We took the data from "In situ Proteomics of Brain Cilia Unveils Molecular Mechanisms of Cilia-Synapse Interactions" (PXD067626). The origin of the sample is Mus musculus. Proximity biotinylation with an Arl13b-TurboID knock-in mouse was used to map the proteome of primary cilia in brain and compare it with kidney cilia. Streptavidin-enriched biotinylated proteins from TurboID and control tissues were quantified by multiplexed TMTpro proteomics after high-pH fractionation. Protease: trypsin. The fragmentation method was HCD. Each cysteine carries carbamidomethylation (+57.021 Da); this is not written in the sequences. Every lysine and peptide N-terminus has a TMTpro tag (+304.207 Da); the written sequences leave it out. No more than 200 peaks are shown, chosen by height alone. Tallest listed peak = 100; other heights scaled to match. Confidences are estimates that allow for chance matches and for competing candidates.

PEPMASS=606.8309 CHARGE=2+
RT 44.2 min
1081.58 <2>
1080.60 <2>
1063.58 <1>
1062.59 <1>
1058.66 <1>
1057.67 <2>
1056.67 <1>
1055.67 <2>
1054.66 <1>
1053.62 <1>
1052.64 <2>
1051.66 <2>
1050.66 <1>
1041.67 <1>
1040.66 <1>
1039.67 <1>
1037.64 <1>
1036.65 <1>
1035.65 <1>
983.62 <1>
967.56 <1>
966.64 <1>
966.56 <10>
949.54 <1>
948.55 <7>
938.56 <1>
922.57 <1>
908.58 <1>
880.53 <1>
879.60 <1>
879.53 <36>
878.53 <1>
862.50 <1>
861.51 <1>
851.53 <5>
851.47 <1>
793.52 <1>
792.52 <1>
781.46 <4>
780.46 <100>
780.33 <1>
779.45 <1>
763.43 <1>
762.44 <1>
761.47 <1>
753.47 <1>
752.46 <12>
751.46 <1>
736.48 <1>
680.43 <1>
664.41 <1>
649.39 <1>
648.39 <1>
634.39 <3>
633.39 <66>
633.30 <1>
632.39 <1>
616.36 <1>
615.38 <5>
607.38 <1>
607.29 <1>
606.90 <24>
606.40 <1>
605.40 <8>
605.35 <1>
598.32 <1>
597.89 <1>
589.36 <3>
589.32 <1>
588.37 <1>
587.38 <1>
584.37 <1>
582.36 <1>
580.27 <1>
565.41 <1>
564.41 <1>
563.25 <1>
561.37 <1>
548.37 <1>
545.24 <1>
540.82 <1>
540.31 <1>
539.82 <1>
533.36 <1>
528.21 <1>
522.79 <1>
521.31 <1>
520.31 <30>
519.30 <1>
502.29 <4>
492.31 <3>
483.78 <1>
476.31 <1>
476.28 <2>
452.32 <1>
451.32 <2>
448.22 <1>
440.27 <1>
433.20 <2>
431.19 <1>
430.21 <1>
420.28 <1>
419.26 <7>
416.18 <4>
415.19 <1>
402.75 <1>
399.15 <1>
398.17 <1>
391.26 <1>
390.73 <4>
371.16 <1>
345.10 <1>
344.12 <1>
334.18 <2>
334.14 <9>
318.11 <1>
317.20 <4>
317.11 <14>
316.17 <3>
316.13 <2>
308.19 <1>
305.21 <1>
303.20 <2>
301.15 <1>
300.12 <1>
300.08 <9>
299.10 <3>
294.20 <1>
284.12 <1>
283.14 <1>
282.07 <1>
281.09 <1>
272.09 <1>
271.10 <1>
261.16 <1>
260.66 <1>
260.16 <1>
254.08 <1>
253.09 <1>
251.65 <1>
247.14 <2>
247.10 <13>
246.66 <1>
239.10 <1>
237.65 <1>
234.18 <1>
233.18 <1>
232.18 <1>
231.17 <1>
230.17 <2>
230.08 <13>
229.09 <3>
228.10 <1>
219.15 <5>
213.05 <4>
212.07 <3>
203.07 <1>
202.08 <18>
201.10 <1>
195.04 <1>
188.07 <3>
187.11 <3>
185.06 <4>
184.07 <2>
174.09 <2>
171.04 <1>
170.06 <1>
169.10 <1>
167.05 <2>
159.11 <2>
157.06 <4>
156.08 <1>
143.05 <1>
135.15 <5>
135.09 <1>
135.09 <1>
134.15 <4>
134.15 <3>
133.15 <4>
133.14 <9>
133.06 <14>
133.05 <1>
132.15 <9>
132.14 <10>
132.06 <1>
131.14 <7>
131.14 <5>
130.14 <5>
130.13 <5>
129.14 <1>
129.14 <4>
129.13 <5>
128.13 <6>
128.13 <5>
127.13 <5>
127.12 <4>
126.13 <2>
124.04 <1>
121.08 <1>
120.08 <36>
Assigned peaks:
247.10 → y2 +NN
334.14 → y3 +S
433.20 → y4 +V
580.27 → y5 +F
419.26 → b1 +N
520.31 → b2 +T
633.39 → b3 +L
780.46 → b4 +F
879.53 → b5 +V
966.56 → b6 +S
1080.60 → b7 +N
229.09 → y2-H2O
230.08 → y2-NH3
316.13 → y3-H2O
317.11 → y3-NH3
415.19 → y4-H2O
416.18 → y4-NH3
563.25 → y5-NH3
502.29 → b2-H2O
615.38 → b3-H2O
616.36 → b3-NH3
762.44 → b4-H2O
763.43 → b4-NH3
861.51 → b5-H2O
862.50 → b5-NH3
948.55 → b6-H2O
949.54 → b6-NH3
1062.59 → b7-H2O
1063.58 → b7-NH3
391.26 → a1
492.31 → a2
752.46 → a4
851.53 → a5
938.56 → a6
598.32 → precursor-NH3++
159.11 → VS-CO internal
169.10 → VS-H2O internal
174.09 → SN-CO internal
184.07 → SN-H2O internal
187.11 → VS internal
202.08 → SN internal
219.15 → FV-CO internal
247.14 → FV internal
261.16 → LF internal
283.14 → VSN-H2O internal
301.15 → VSN internal
316.17 → FVS-H2O internal
334.18 → FVS internal
448.22 → FVSN internal
120.08 → Imm-F
305.21 → cleaved tag
126.13 → reporter
127.12 → reporter
127.13 → reporter
128.13 → reporter
128.13 → reporter
129.13 → reporter
129.14 → reporter
129.14 → reporter
130.13 → reporter
130.14 → reporter
131.14 → reporter
131.14 → reporter
132.14 → reporter
132.15 → reporter
133.14 → reporter
133.15 → reporter
134.15 → reporter
134.15 → reporter
135.15 → reporter
121.08 → Imm-F M+1
318.11 → y3-NH3 M+1
521.31 → b2 M+1
634.39 → b3 M+1
753.47 → a4 M+1
781.46 → b4 M+1
880.53 → b5 M+1
967.56 → b6 M+1
Proposed peptide: NTLFVSNN (99%)
Chemical formula: C47[13C]7H86N12[15N]2O17
Mass error: +0.1 ppm
Bond coverage: 7 of 7
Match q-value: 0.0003
Species: Mus musculus
Observed mass: 1211.647 Da
Cleavage: one end was not made by the enzyme
Residues the ladder does not order: none